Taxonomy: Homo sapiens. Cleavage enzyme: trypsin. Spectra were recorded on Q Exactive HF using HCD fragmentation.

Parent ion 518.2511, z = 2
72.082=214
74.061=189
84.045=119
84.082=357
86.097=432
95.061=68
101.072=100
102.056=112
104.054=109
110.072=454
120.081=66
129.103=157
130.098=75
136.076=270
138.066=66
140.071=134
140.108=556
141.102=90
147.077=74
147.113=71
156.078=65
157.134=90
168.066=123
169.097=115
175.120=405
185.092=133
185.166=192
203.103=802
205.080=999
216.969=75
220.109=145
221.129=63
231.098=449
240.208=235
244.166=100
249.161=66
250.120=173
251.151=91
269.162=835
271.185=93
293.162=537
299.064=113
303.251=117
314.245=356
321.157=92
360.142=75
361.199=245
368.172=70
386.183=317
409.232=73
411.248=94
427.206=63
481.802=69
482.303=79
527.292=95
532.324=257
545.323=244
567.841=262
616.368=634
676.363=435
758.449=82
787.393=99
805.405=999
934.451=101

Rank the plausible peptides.
TEEMK[+56.0262]WR
How sure: very likely

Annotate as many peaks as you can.
a1 74.061
immonium E-18 84.045
immonium E 102.056
immonium M 104.054
y1 175.120
a2 203.103
b2 231.098
b3 360.142
y2 361.199
y3 545.323
y4 676.363
y5-18 787.393
y5 805.405
y6 934.451

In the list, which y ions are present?
y1, y2, y3, y4, y5 and y6.

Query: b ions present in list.
b2 and b3.